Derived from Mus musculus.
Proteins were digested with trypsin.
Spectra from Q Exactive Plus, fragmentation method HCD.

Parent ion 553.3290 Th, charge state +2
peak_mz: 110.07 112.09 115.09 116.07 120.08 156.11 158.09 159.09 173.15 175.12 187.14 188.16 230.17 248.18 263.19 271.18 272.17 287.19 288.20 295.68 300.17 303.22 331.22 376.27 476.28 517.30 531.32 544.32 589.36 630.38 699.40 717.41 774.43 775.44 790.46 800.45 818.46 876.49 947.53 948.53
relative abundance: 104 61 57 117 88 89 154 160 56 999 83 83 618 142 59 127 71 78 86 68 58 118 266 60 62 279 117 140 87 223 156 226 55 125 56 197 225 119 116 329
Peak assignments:
imm. R-NH3: 112.09
y(1)-NH3: 158.09
imm. W: 159.09
y(1): 175.12
tag ion: 230.17
y(2)-NH3: 271.18
internal-WL-CO: 272.17
y(2): 288.20
internal-WL: 300.17
a(1): 303.22
b(1): 331.22
y(4): 476.28
b(2): 517.30
prec-H2O++: 544.32
y(5): 589.36
b(3): 630.38
b(4)-H2O: 699.40
b(4): 717.41
y(6): 775.44
a(5): 790.46
b(5)-H2O: 800.45
b(5): 818.46
Leading candidate: (+229.16)-TWLSTIR
Est. probability: 99%
Chemical formula: C48[13C]4H85N12[15N]O13 | Precursor error: -5.4 ppm | Backbone bonds with an ion: 6 of 6 | Organism: Mus musculus | Measured neutral mass: 1104.643 Da | Stretches of unproven order: none